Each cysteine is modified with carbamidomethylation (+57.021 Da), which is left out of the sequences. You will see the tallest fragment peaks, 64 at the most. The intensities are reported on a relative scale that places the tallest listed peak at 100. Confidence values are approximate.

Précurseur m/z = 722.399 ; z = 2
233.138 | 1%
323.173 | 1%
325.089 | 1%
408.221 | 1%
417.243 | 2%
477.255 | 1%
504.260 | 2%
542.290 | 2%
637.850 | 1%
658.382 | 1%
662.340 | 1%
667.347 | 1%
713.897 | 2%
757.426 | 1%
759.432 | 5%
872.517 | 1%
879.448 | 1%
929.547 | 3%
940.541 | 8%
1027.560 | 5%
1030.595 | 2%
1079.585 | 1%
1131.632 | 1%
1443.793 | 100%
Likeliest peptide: FAERPALLELER (60%) or none of these (40%)
Matched peaks:
233.138 | 1% <none>
323.173 | 1% <none>
325.089 | 1% <none>
408.221 | 1% <none>
417.243 | 2% <y3>
477.255 | 1% <none>
504.260 | 2% <b4>
542.290 | 2% <none>
637.850 | 1% <none>
658.382 | 1% <none>
662.340 | 1% <none>
667.347 | 1% <none>
713.897 | 2% <prec-NH3 2+>
757.426 | 1% <none>
759.432 | 5% <none>
872.517 | 1% <none>
879.448 | 1% <none>
929.547 | 3% <none>
940.541 | 8% <y8>
1027.560 | 5% <b9>
1030.595 | 2% <none>
1079.585 | 1% <none>
1131.632 | 1% <none>
1443.793 | 100% <prec>

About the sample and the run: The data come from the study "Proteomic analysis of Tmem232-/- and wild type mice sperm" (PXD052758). Organism(s): Mus musculus. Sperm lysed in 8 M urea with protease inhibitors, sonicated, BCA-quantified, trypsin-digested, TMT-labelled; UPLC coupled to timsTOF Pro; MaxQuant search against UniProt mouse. Conditions of this sample: material: sperm from caudal epididymis; time: 8 weeks old; multiplexed genotypes: Tmem232 knockout and wild type. Protein cleavage by trypsin. Spectra were acquired on timsTOF Pro. Charge deconvolution was applied to those fragments whose charge was readable.